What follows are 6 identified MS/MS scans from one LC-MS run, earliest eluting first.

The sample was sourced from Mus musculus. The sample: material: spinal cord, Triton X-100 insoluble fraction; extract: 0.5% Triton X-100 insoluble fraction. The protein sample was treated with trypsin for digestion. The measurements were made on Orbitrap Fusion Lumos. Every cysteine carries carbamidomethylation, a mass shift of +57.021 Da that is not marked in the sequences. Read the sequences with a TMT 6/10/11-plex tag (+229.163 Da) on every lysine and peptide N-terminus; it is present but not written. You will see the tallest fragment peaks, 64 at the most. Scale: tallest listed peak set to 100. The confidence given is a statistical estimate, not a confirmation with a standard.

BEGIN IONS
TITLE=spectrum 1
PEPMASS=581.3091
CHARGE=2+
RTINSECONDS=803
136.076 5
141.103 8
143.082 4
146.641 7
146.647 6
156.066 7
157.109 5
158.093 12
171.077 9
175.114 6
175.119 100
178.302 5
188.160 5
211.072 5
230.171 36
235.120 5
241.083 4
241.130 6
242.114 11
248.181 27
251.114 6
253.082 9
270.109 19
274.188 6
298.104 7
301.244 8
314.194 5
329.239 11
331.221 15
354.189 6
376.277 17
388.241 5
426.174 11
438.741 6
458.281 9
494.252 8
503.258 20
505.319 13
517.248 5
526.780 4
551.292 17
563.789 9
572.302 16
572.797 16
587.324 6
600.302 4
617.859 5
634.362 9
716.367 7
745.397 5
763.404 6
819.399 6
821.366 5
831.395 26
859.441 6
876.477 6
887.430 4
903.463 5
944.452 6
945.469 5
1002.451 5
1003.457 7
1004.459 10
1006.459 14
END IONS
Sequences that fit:
1. VEEEDRR	98%
Precursor mass error: +4.1 ppm
Bond coverage: 6 of 6
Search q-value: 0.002
Annotation:
- y(1)-H2O, 157.109
- y(1)-NH3, 158.093
- y(1), 175.119
- whole tag, 230.171
- a(1), 301.244
- y(2)-NH3, 314.194
- b(1), 329.239
- y(2), 331.221
- b(2), 458.281
- b(6)(2+), 494.252
- parent-H2O(2+), 572.302
- parent-NH3(2+), 572.797
- b(3), 587.324
- b(4), 716.367
- b(5), 831.395

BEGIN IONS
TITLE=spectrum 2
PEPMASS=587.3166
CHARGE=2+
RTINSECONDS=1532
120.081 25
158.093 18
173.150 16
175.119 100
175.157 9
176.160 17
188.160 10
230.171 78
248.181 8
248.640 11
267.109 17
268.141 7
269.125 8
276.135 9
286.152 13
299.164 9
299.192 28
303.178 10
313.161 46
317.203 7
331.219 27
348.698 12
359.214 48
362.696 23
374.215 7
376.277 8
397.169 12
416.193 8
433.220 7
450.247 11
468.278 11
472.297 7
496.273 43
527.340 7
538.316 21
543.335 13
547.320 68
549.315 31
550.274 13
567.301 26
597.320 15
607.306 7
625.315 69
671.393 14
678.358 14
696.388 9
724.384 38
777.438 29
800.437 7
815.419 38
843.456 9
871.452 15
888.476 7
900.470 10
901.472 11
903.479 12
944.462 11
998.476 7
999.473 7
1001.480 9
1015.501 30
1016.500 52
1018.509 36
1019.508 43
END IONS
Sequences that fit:
1. EHEVFQR	99%
Precursor mass error: +3.9 ppm
Bond coverage: 6 of 6
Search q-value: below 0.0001
Protein's organism: Mus musculus
Annotation:
- Imm-F, 120.081
- y(1)-NH3, 158.093
- y(1), 175.119
- whole tag, 230.171
- internal HE, 267.109
- internal FQ, 276.135
- y(2)-NH3, 286.152
- y(2), 303.178
- a(1), 331.219
- b(1), 359.214
- b(4)(2+), 362.696
- y(3)-NH3, 433.220
- y(3), 450.247
- a(2), 468.278
- b(2), 496.273
- y(4), 549.315
- a(3), 597.320
- b(3)-H2O, 607.306
- b(3), 625.315
- y(5), 678.358
- a(4), 696.388
- b(4), 724.384
- y(6), 815.419
- a(5), 843.456
- b(5), 871.452

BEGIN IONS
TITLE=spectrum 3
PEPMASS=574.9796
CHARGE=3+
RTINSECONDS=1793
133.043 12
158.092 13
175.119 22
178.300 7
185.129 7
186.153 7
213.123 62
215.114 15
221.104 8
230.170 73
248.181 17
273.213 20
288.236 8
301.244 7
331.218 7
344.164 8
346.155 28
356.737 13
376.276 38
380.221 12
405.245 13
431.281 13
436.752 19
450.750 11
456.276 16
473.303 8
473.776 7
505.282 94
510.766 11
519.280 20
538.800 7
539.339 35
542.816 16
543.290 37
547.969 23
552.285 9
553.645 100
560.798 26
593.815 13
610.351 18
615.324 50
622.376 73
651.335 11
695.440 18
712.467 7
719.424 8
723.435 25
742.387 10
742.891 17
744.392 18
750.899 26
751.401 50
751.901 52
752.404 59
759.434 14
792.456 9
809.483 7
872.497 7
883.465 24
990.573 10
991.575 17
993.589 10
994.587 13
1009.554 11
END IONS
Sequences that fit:
1. SRPGLCHM[+15.9949]YK	90%
Precursor mass error: +3.4 ppm
Bond coverage: 5 of 9
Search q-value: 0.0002
Protein's organism: Mus musculus
Annotation:
- Imm-C(cam), 133.043
- whole tag, 230.170
- y(1), 376.276
- b(6)(2+), 450.750
- b(2)-NH3, 456.276
- b(2), 473.303
- b(7)-NH3(2+), 510.766
- b(7)(2+), 519.280
- y(2), 539.339
- parent-CH4SO(3+), 553.645
- b(4)-NH3, 610.351
- y(3)-CH4SO, 622.376
- b(5)-NH3, 723.435
- y(4)-CH4SO, 759.434
- b(6)-NH3, 883.465

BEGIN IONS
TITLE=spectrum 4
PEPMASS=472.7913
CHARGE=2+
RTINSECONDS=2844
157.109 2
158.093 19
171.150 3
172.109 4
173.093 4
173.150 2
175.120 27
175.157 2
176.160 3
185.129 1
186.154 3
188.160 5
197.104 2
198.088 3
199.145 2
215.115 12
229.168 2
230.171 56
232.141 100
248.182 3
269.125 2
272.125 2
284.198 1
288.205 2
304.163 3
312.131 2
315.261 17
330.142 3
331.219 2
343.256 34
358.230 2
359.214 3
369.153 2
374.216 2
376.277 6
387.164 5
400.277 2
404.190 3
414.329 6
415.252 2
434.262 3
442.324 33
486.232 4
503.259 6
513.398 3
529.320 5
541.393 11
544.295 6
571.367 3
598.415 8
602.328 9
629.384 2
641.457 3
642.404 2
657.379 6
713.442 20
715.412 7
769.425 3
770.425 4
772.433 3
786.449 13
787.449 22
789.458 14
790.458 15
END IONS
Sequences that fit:
1. LVVGDGR	99%
Precursor mass error: +2.8 ppm
Bond coverage: 6 of 6
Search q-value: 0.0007
Protein's organism: Mus musculus
Annotation:
- y(1)-H2O, 157.109
- y(1)-NH3, 158.093
- internal VV-CO, 171.150
- y(1), 175.120
- internal VV, 199.145
- y(2)-NH3, 215.115
- whole tag, 230.171
- y(2), 232.141
- internal VGD, 272.125
- a(1), 315.261
- y(3)-NH3, 330.142
- b(1), 343.256
- y(4)-NH3, 387.164
- y(4), 404.190
- a(2), 414.329
- b(2), 442.324
- y(5)-NH3, 486.232
- y(5), 503.259
- a(3), 513.398
- b(3), 541.393
- b(4), 598.415
- y(6), 602.328
- b(5), 713.442

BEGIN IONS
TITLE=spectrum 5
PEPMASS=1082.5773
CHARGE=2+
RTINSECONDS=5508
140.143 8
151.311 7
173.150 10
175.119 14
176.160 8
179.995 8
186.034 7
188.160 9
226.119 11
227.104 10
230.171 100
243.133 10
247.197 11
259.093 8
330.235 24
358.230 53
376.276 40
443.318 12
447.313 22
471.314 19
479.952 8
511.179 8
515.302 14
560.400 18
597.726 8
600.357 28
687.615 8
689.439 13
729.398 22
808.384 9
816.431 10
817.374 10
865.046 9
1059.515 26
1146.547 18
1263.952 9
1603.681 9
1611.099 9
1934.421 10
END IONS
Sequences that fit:
1. QLEESQDSLSEELAK	99%
Precursor mass error: +4.1 ppm
Bond coverage: 11 of 14
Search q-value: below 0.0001
Annotation:
- whole tag, 230.171
- internal LE, 243.133
- internal EE, 259.093
- a(1), 330.235
- b(1), 358.230
- y(1), 376.276
- a(2), 443.318
- y(2), 447.313
- b(2), 471.314
- y(3), 560.400
- b(3), 600.357
- y(4), 689.439
- b(4), 729.398
- b(5), 816.431
- b(7), 1059.515
- b(8), 1146.547

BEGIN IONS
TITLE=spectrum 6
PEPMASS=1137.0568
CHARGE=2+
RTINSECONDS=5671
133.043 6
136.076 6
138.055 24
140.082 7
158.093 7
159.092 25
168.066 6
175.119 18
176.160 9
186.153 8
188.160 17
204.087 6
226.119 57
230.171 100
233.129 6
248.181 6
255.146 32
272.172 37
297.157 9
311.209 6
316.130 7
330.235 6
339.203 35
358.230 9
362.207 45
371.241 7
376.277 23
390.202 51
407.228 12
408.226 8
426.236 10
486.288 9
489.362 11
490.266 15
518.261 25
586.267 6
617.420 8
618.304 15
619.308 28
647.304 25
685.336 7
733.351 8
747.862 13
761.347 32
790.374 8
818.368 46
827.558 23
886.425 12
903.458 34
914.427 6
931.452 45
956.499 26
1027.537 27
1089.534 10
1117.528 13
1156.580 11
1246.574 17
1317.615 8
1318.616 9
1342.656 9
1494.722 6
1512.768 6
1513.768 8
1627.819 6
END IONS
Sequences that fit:
1. CQENGLWEAPQISCVPR	99%
Precursor mass error: +2.6 ppm
Bond coverage: 13 of 16
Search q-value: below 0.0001
Protein's organism: Mus musculus
Annotation:
- Imm-C(cam), 133.043
- y(1)-NH3, 158.093
- Imm-W, 159.092
- y(1), 175.119
- internal PQ, 226.119
- whole tag, 230.171
- y(2)-NH3, 255.146
- y(2), 272.172
- internal APQ, 297.157
- internal WE, 316.130
- internal PQI, 339.203
- a(1), 362.207
- y(3), 371.241
- b(1), 390.202
- internal PQIS, 426.236
- a(2), 490.266
- b(2), 518.261
- internal PQISC, 586.267
- y(5), 618.304
- a(3), 619.308
- b(3), 647.304
- internal PQISCV, 685.336
- a(4), 733.351
- b(4), 761.347
- a(5), 790.374
- b(5), 818.368
- a(6), 903.458
- b(6)-NH3, 914.427
- b(6), 931.452
- y(8), 956.499
- y(9), 1027.537
- a(7), 1089.534
- b(7), 1117.528
- y(10), 1156.580
- b(8), 1246.574
- b(9), 1317.615
- b(9) iso1, 1318.616
- y(11), 1342.656
- y(13), 1512.768
- y(13) iso1, 1513.768